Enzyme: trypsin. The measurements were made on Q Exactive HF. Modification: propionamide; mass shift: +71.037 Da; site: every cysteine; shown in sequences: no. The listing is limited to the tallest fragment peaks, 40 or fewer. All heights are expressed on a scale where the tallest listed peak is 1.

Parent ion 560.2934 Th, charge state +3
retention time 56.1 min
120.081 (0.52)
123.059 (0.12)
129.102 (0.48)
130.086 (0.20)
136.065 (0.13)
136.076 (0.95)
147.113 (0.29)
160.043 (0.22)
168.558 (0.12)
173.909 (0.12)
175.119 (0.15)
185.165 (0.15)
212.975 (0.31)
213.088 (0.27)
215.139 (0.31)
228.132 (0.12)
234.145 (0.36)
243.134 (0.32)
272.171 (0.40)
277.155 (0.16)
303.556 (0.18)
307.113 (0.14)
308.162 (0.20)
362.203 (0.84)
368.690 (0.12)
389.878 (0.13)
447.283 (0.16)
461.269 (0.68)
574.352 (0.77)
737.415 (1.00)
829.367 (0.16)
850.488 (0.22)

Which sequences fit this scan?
{"ETLENQNLYLVGASK": "very high"}

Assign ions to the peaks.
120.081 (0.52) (none)
123.059 (0.12) (none)
129.102 (0.48) (y1-18)
130.086 (0.20) (y1-17)
136.065 (0.13) (none)
136.076 (0.95) (immonium Y)
147.113 (0.29) (y1)
160.043 (0.22) (none)
168.558 (0.12) (none)
173.909 (0.12) (none)
175.119 (0.15) (none)
185.165 (0.15) (none)
212.975 (0.31) (none)
213.088 (0.27) (b2-18)
215.139 (0.31) (internal-TL)
228.132 (0.12) (internal-NL)
234.145 (0.36) (y2)
243.134 (0.32) (internal-LE)
272.171 (0.40) (none)
277.155 (0.16) (internal-LY)
303.556 (0.18) (none)
307.113 (0.14) (none)
308.162 (0.20) (none)
362.203 (0.84) (y4)
368.690 (0.12) (none)
389.878 (0.13) (none)
447.283 (0.16) (none)
461.269 (0.68) (y5)
574.352 (0.77) (y6)
737.415 (1.00) (y7)
829.367 (0.16) (b7)
850.488 (0.22) (y8)